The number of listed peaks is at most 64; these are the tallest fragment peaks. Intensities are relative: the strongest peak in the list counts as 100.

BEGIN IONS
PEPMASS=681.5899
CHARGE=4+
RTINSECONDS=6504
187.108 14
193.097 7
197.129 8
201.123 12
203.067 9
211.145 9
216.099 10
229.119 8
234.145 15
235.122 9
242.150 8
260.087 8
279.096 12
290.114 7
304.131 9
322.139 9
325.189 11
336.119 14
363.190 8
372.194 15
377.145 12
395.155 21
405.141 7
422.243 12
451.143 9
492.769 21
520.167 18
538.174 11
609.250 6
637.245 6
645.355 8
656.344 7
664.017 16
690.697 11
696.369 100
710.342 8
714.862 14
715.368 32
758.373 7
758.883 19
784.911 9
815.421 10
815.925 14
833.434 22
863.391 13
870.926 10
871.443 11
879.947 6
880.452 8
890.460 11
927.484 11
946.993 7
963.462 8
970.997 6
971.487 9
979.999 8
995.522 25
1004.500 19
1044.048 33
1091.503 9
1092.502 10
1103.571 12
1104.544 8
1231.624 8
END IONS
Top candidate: SN[Deamidated]GYDVPPLNPHSIQVNEEREISK [95%]
Calculated monoisotopic mass: 2722.3198 Da
Intensity explained: 52%
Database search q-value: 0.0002
Protein match: Na(+)/H(+) exchange regulatory cofactor-like protein nrfl-1 (nrfl-1, G5EDM4)
Position in protein: 267-290
Species: Caenorhabditis elegans
Residues the ladder does not order: S1-N2, Y4-D5, L9-N10, H12-I14, E18-I22, S23-K24
Fragment matches: internal VP 197.129; internal SI 201.123; b2 203.067; internal PL 211.145; y2 234.145; internal IQ 242.150; b3 260.087; internal YD 279.096; internal PLN 325.189; internal N[Deamidated]GY 336.119; b4-H2O 405.141; internal PPLN 422.243; internal N[Deamidated]GYD 451.143; b5-H2O 520.167; b5 538.174; a6 609.250; b6 637.245; y17(3+) 664.017; y18(3+) 696.369; y13(2+) 784.911; y14(2+) 833.434; y7 890.460; y16(2+) 946.993; y17(2+) 995.522; y8 1004.500; y18(2+) 1044.048; y9 1103.571; y10 1231.624

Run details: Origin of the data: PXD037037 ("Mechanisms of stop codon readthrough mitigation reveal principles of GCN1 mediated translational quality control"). Species listed for the study: Caenorhabditis elegans and Homo sapiens. The peptides result from digestion with trypsin. Acquisition: HCD on Q Exactive HF.